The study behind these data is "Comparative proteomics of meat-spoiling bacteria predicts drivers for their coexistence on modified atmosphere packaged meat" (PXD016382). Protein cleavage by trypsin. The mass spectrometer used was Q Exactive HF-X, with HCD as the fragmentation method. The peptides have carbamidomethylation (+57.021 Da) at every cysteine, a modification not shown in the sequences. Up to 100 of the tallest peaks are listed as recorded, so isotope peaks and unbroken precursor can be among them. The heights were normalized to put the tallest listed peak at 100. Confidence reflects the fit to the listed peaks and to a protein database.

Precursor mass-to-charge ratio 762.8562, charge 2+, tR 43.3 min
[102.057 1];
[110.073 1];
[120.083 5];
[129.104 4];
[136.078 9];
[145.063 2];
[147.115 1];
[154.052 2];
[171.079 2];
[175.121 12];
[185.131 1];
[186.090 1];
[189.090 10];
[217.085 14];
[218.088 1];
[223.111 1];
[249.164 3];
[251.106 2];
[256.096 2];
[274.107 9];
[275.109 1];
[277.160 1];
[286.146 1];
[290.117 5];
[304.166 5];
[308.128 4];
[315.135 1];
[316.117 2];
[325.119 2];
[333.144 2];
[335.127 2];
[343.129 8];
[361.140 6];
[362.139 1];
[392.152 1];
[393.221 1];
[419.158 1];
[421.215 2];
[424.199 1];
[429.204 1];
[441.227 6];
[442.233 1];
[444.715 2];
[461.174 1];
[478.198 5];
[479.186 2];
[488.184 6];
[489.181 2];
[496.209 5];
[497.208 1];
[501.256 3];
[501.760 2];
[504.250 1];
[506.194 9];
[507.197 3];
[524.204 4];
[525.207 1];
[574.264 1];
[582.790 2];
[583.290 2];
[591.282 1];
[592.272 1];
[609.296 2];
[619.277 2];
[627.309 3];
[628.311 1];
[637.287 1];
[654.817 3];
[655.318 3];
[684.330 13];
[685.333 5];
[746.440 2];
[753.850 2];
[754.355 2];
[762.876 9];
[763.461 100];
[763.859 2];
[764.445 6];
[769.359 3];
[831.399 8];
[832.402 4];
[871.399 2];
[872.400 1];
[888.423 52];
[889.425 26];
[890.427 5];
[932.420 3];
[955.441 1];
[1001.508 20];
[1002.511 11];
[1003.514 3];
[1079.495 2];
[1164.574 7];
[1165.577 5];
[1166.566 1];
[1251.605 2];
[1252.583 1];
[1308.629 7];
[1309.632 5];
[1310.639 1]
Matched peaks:
102.057 immonium E
110.073 immonium H
120.083 immonium F
136.078 immonium Y
145.063 internal-GS
175.121 y(1)
189.090 a(2)
217.085 b(2)
218.088 b(2) isotope
223.111 internal-SY-CO
249.164 internal-YI-CO
251.106 internal-SY
256.096 b(3)-H2O
274.107 b(3)
275.109 b(3) isotope
277.160 internal-YI
290.117 internal-GSY-H2O
304.166 y(2)
308.128 internal-GSY
333.144 a(4)
343.129 b(4)-H2O
361.140 b(4)
362.139 b(4) isotope
421.215 internal-GSYI
424.199 y(3)-NH3
441.227 y(3)
442.233 y(3) isotope
444.715 y(7)++
496.209 a(5)
497.208 a(5) isotope
501.256 y(8)++
501.760 y(8)++ isotope
506.194 b(5)-H2O
507.197 b(5)-H2O isotope
524.204 b(5)
525.207 b(5) isotope
582.790 y(9)++
583.290 y(9)++ isotope
609.296 y(4)-H2O
619.277 b(6)-H2O
627.309 y(4)
628.311 y(4) isotope
637.287 b(6)
654.817 y(11)++
655.318 y(11)++ isotope
684.330 y(5)
685.333 y(5) isotope
753.850 precursor-H2O++
754.355 precursor-H2O++ isotope
831.399 y(6)
832.402 y(6) isotope
871.399 y(7)-NH3
872.400 y(7)-NH3 isotope
888.423 y(7)
889.425 y(7) isotope
890.427 y(7) 2nd isotope
1001.508 y(8)
1002.511 y(8) isotope
1003.514 y(8) 2nd isotope
1164.574 y(9)
1165.577 y(9) isotope
1251.605 y(10)
1308.629 y(11)
1309.632 y(11) isotope
1310.639 y(11) 2nd isotope
Top hit: SEGSYIGFGWHER
ID confidence: very high, 99%
Other contenders: none
Molecular formula: C69H93N19O21 | Monoisotopic mass: 1523.6793 Da | Precursor error: +12.1 ppm | Matched intensity: 66% | Bond coverage: 11 of 12 | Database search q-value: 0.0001 | Measured neutral mass: 1523.698 Da | Residues whose order the peaks leave open: S1-E2